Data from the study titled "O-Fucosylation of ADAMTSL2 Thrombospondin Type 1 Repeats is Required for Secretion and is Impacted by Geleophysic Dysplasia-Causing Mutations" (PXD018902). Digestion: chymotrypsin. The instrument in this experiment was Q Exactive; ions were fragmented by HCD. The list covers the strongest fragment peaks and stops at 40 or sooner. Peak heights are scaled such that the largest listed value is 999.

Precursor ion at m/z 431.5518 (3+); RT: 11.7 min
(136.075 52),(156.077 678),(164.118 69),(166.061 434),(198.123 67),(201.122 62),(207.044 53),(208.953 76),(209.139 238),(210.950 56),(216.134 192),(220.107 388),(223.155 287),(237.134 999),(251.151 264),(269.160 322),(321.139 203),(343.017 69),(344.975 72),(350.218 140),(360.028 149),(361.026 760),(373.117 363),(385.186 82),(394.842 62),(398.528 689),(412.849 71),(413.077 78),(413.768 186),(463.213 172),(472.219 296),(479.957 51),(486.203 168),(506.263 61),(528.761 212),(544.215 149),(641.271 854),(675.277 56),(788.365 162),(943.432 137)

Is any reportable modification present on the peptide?
Yes, record carbamidomethylation on C8.

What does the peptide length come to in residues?
Length: 11 residues.

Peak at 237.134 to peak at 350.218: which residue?
The gap is 113.084, which matches leucine or isoleucine (L/I), residue mass 113.084.

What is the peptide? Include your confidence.
  VHISSKPC[Carbamidomethyl]DLH (prob. 0.99)

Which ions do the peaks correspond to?
156.077 y1, 198.123 internal-SK-18, 201.122 internal-IS, 209.139 a2, 216.134 internal-SK, 237.134 b2, 251.151 y2-18, 269.160 y2, 321.139 y5^2, 350.218 b3, 373.117 internal-PC[Carbamidomethyl]D, 385.186 y6^2, 398.528 y10^3, 463.213 y8-18^2, 472.219 y8^2, 486.203 internal-PC[Carbamidomethyl]DL, 528.761 y9^2, 544.215 y4, 641.271 y5, 943.432 y8